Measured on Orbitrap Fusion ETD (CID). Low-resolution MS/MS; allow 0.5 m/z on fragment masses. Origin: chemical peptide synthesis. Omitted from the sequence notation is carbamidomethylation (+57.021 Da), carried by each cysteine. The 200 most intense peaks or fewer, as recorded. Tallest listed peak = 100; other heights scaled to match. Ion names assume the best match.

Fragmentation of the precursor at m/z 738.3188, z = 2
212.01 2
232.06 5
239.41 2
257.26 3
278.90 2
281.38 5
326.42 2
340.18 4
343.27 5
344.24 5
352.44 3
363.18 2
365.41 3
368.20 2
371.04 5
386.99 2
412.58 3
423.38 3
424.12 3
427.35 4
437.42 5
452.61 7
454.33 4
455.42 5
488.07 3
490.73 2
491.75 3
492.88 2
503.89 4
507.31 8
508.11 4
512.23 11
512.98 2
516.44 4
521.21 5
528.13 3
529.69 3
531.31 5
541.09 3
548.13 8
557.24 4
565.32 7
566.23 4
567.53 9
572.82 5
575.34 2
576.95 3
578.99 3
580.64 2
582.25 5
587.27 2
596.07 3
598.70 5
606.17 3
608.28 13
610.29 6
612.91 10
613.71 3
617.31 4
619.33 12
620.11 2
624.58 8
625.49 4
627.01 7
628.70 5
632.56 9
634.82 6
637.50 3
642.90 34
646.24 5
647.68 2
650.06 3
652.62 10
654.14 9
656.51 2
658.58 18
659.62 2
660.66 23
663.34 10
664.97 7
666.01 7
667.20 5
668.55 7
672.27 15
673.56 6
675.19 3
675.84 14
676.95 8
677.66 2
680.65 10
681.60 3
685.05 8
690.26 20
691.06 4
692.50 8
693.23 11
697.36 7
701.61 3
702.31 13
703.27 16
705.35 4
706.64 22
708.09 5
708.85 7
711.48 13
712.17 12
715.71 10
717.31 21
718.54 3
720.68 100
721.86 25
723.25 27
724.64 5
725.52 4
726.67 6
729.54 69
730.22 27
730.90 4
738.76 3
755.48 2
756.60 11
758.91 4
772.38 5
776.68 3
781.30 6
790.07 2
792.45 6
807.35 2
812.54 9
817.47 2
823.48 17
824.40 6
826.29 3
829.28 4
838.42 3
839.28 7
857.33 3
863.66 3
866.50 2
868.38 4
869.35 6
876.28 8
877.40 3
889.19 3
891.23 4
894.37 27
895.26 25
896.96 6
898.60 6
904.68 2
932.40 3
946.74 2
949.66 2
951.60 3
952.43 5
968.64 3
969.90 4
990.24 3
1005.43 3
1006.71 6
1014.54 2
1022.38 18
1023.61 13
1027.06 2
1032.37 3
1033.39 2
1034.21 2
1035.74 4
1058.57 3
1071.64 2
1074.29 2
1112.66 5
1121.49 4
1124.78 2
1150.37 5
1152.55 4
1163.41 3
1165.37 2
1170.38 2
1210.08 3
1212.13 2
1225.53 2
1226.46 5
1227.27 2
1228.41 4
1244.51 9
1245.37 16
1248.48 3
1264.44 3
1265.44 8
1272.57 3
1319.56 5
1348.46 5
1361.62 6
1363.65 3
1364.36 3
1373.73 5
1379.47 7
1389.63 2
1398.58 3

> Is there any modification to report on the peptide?
None.

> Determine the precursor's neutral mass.
The neutral mass is 1474.623 Da, from (m/z − 1.00728) × 2.

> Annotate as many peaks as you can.
212.01 → b2
232.06 → y2
507.31 → y4
508.11 → y4 isotope
565.32 → b5-NH3
582.25 → b5
608.28 → y5
690.26 → y12 2+
729.54 → p-H2O 2+
823.48 → y7
824.40 → y7 isotope
868.38 → b8
894.37 → y8
952.43 → b9-NH3
1005.43 → y9-NH3
1022.38 → y9
1226.46 → b11-H2O
1227.27 → b11-H2O isotope
1244.51 → b11

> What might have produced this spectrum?
PNNQQATNTCDGR
Match probability: 99%
Close rivals: nothing close

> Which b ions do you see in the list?
b2, b5, b8 and b11.

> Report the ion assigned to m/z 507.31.
The peak at m/z 507.31 is assigned to y4, which represents the last 4 residues (CDGR), charge 1+.

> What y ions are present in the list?
y2, y4, y5, y7, y8, y9 and y12.